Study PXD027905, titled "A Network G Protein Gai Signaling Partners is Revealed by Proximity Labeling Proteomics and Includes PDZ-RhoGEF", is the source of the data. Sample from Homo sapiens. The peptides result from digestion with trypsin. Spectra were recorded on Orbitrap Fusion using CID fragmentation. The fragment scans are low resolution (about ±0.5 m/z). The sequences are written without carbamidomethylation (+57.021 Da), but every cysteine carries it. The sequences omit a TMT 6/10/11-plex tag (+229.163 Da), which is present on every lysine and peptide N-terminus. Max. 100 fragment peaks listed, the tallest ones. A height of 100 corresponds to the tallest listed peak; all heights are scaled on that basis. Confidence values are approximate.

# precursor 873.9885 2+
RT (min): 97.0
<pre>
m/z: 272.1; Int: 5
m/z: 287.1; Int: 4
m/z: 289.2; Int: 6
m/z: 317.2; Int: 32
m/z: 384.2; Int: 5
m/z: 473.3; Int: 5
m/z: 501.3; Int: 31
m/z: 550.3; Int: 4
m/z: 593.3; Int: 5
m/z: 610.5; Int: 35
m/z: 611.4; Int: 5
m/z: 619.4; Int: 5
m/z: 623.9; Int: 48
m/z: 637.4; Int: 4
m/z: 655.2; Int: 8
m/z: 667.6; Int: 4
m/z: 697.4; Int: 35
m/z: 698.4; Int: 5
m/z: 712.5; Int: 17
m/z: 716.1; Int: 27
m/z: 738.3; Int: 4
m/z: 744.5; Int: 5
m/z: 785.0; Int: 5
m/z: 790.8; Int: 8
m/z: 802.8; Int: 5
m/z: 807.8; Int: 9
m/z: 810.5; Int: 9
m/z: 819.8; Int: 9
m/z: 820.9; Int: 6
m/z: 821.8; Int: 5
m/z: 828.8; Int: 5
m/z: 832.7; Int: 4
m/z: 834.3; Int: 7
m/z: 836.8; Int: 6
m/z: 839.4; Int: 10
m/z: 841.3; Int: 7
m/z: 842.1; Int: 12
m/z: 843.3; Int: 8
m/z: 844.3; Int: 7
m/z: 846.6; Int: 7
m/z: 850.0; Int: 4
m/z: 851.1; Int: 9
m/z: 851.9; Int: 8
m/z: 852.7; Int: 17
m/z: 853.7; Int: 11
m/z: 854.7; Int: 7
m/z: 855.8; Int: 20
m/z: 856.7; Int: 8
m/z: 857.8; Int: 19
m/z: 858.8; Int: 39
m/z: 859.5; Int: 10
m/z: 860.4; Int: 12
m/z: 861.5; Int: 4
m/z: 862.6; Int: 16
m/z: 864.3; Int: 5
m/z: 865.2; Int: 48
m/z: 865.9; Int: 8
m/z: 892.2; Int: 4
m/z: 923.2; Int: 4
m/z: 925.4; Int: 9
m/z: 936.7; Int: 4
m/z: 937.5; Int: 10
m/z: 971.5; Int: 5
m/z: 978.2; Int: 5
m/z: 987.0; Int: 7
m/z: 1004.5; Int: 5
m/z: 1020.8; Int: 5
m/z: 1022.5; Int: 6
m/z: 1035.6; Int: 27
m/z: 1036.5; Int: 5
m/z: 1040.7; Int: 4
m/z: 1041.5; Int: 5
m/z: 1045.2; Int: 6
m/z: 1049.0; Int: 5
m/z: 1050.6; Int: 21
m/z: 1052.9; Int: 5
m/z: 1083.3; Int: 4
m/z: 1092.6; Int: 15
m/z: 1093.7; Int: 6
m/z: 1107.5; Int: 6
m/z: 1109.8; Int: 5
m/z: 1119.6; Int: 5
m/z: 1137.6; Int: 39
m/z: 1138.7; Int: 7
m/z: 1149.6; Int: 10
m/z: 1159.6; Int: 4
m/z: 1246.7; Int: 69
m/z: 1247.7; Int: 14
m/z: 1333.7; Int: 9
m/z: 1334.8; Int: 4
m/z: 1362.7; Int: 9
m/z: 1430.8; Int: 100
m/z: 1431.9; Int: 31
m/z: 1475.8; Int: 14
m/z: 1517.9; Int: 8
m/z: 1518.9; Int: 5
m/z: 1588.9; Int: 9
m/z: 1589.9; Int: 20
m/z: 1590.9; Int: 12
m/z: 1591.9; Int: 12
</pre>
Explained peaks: y(2) +PR (272.1), y(5) +PQL (610.5), y(6) +S (697.4), y(7) +L (810.5), y(9) +PQ (1035.6), y(10) +G (1092.6), y(11) +G (1149.6), y(12) +P (1246.7), y(12)++ (623.9), y(13) +S (1333.7), y(14) +P (1430.8), y(14)++ (716.1), b(1) +S (317.2), b(3) +PS (501.3), b(5) +PG (655.2), b(6) +G (712.5), b(8) +PQ (937.5), b(9) +L (1050.6), b(10) +S (1137.6), b(12) +PQ (1362.7), b(13) +L (1475.8), y(5)-NH3 (593.3), b(5)-H2O (637.4), b(10)-H2O (1119.6), a(1) (289.2), a(3) (473.3), precursor-H2O++ (865.2), y(5) 13C (611.4), y(6) 13C (698.4), y(9) 13C (1036.5), y(10) 13C (1093.7), b(10) 13C (1138.7), y(12) 13C (1247.7), y(14) 13C (1431.9)
Best match: SPSPGGPQLSPQLPR
Reliability: high
Not ruled out: none found
Modifications: only the fixed ones
Calculated mass: 1745.9627 Da
Mass error: -0.2 ppm
Matched intensity: 58%
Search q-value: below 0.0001